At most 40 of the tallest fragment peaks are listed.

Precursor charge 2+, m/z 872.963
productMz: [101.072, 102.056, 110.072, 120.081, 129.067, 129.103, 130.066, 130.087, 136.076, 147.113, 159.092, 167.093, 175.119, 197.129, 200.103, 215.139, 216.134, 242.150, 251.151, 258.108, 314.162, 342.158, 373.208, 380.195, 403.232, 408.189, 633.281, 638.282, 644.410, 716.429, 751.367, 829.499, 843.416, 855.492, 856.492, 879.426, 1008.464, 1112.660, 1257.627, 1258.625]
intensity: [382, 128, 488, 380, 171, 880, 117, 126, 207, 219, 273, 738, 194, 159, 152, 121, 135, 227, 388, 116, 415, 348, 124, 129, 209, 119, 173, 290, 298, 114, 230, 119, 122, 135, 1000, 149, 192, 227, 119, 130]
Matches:
1) H[Carbamidomethyl]FYQPIWTLVGAGAK | 0.20
2) [Carbamidomethyl]-HFYQPIWTLVGAGAK | 0.15
3) other | 0.65
Positional isomers that this scan does not fully resolve.
Annotated peaks (top candidate): 101.072 = immonium Q, 110.072 = immonium H, 120.081 = immonium F, 129.103 = y1-H2O, 130.087 = y1-NH3, 136.076 = immonium Y, 147.113 = y1, 159.092 = immonium W, 167.093 = a1, 200.103 = int(AGA), 314.162 = a2, 342.158 = b2, 403.232 = y5, 633.281 = b4, 716.429 = y8, 843.416 = b6, 1112.660 = y11

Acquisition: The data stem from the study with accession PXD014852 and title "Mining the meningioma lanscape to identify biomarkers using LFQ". This sample is of Homo sapiens origin. Experimental condition: material: brain tumor tissue; clinical group: meningioma. Proteins were proteolysed with trypsin. The mass spectrometer used was Q Exactive, with HCD as the fragmentation method.